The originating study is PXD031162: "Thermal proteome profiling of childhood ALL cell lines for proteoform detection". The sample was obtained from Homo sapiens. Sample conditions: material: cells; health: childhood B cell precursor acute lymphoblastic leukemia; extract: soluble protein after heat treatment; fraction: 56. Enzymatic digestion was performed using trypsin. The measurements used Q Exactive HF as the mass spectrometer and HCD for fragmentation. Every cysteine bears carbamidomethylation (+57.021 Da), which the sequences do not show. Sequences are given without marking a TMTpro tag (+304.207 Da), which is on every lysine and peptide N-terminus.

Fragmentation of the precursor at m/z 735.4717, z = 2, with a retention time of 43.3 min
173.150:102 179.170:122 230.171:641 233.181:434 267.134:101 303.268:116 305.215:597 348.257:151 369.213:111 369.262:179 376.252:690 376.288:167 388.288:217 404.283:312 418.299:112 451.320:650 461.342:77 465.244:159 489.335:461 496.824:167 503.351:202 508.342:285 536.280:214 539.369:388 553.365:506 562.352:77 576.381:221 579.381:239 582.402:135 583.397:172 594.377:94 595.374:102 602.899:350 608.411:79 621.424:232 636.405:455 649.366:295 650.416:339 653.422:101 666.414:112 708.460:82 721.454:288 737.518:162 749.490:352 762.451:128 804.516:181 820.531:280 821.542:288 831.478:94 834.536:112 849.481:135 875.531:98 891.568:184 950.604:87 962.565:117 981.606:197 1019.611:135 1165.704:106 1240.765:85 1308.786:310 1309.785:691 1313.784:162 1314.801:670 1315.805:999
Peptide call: AIFLAAQK
How sure: 99%
Mods: only the fixed ones; Calculated mass: 1468.9263 Da; Precursor error: +1.7 ppm; Matched intensity: 32%; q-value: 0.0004; Organism: Homo sapiens; Residues the ladder does not order: none
Peaks accounted for: 451.32: y1, 579.38: y2, 650.42: y3, 721.45: y4, 834.54: y5, 981.61: y6, 376.25: b1, 489.34: b2, 636.41: b3, 749.49: b4, 820.53: b5, 891.57: b6, 562.35: y2-NH3, 348.26: a1, 461.34: a2, 608.41: a3, 305.22: whole tag